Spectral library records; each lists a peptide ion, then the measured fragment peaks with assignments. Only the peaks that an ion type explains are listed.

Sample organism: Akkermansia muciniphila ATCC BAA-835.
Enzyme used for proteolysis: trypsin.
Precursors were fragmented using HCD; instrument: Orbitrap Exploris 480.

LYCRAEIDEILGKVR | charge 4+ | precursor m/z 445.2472
- 102.055,14 imm. E
- 136.076,37 imm. Y
- 175.120,9 y1
- 245.078,6 DE internal
- 249.160,19 a2
- 274.188,5 y2
- 286.698,17 y5^2+
- 343.240,6 y6^2+
- 398.754,5 y7-H2O^2+
- 402.283,6 y3
- 459.304,100 y4
- 465.275,6 y8^2+
- 501.277,27 y13^3+
- 555.631,43 y14^3+
- 572.388,84 y5
- 685.469,10 y6
- 736.345,8 b6
- 814.516,7 y7
- 929.540,5 y8
- 1093.499,24 b9
Est. probability: 99%